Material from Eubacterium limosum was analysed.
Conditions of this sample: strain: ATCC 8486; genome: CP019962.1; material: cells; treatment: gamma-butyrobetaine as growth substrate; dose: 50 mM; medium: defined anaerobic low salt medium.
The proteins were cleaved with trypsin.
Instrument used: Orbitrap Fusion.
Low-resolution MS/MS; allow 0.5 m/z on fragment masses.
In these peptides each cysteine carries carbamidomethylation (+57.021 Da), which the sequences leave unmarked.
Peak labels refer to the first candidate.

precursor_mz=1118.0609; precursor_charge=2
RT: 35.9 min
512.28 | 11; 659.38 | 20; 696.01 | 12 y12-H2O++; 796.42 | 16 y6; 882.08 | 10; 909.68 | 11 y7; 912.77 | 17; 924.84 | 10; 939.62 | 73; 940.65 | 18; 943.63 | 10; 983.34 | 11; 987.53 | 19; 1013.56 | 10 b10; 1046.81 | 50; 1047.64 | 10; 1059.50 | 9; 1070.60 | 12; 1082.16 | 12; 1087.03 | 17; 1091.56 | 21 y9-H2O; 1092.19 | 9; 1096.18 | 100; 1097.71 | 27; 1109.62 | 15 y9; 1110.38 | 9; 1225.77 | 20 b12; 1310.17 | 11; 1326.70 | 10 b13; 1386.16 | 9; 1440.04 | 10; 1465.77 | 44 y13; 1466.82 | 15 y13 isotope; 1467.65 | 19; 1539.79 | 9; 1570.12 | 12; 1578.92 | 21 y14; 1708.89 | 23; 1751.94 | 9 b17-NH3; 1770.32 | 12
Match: DAQNVEIGGEIVTLTDIEYR
Reliability: 90%
Molecular formula: C96H155N25O36
Explained intensity: 27%
Backbone bonds with an ion: 7 of 19
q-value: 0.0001
Taxon: Eubacterium limosum
Measured neutral mass: 2234.107 Da